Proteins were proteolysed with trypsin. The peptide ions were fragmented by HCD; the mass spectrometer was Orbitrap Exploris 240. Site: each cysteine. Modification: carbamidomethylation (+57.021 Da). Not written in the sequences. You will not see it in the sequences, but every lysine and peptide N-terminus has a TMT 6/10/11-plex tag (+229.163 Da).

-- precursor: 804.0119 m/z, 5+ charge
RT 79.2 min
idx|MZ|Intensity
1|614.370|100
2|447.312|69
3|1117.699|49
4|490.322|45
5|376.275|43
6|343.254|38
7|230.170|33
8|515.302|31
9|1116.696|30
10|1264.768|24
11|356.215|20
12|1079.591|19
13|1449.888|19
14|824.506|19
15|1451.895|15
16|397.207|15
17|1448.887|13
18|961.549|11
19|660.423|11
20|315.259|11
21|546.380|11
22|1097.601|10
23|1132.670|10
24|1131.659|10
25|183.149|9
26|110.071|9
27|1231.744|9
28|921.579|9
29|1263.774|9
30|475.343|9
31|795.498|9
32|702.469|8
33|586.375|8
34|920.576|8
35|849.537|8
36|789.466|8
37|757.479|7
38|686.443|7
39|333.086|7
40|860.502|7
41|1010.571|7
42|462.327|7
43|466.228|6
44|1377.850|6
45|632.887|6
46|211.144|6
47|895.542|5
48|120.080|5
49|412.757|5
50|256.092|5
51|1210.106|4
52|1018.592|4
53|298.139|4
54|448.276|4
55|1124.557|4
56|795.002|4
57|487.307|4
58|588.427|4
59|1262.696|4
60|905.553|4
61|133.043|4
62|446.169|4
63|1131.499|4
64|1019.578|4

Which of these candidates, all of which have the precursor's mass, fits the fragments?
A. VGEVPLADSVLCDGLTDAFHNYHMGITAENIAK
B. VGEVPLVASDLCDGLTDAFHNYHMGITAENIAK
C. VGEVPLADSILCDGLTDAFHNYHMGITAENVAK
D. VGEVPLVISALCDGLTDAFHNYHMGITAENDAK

C

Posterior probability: 99%
Fragment matches: 376.275 is y1+, 447.312 is y2+, 546.380 is y3+, 660.423 is y4+, 789.466 is y5+, 860.502 is y6+, 961.549 is y7+, 1131.659 is y9+, 1262.696 is y10+, 1124.557 is y18++, 515.302 is b3+, 614.370 is b4+, 824.506 is b6+, 895.542 is b7+, 1010.571 is b8+, 1097.601 is b9+, 1079.591 is b9-H2O+, 487.307 is a3+, 586.375 is a4+, 183.149 is internal PL-CO, 211.144 is internal PL, 333.086 is internal CDG, 397.207 is internal PLAD, 446.169 is internal LCDG, 110.071 is Imm-H, 120.080 is Imm-F, 133.043 is Imm-C(cam), 230.170 is cleaved tag, 1132.670 is y9+ isotope
Probable co-eluting peptide: LFPVAFNLVK/2 at m/z 803.51, with 475.343 is y2+, 490.322 is b2+, 588.427 is y3+, 686.443 is b4+, 702.469 is y4+, 757.479 is b5+, 849.537 is y5+, 920.576 is y6+, 1018.592 is b7+, 1116.696 is y8+